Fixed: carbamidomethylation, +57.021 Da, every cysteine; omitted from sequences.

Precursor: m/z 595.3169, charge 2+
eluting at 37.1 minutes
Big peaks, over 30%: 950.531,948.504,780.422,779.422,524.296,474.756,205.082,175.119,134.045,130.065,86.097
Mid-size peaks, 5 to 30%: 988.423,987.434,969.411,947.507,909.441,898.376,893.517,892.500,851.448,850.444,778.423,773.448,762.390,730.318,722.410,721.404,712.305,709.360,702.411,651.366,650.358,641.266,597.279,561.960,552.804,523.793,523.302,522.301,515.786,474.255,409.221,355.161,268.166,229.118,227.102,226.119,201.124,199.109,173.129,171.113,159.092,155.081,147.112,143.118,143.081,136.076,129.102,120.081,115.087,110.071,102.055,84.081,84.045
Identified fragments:
y1 175.119
y3 409.221
y4 522.301
y5 650.358
y6 778.423
y9(2+) 523.302
imm Q-17 84.045
imm L/I 86.097
imm Y 136.076
Proposed peptide: SGPGLQQLAYR - very likely
Modified residues: none
Monoisotopic mass: 1188.6251 Da
Precursor mass error: -4.9 ppm
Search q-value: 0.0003
Protein match: Methylmalonyl-CoA epimerase (RAM_08010, A0A9R0NT12)
Organism: Amycolatopsis mediterranei
Measured neutral mass: 1188.619 Da

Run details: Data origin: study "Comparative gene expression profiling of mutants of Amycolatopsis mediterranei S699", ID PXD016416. Sampled organism(s): Amycolatopsis mediterranei S699. Sample conditions: material: cells. Peptides were produced with trypsin as the protease. Instrument | Q Exactive.